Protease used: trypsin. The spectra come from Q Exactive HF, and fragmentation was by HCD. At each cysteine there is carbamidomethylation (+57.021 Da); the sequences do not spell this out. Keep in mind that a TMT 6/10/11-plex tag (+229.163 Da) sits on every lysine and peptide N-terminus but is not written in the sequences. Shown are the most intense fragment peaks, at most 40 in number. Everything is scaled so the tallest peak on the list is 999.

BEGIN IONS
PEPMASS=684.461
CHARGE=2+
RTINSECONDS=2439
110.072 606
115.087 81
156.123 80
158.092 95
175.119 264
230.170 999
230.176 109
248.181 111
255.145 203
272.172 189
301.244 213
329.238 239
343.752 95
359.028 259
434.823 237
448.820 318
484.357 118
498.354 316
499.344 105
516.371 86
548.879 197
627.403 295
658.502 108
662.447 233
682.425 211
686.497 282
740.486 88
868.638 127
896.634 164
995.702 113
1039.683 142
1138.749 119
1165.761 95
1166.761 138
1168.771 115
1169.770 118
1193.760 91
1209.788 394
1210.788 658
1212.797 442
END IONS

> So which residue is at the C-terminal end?
R, arginine.

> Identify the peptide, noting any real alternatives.
VKPIVTPR (0.99)

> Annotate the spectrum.
ion	m/z
y1 +R	175.12
y2 +P	272.17
y6	682.43
y7 +K	1039.68
b1 +V	329.24
b2 +K	686.50
b4 +PI	896.63
b4^2	448.82
b5 +V	995.70
b5^2	498.35
b6^2 +T	548.88
y1-NH3	158.09
y2-NH3	255.15
a1	301.24
a2	658.50
a4	868.64
tag ion	230.17

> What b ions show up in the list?
b1, b2, b4, b5 and b6.

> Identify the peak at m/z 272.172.
The identity of the m/z 272.172 peak is y2: the last 2 residues (PR), charge 1+.

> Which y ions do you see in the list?
y1, y2, y6 and y7.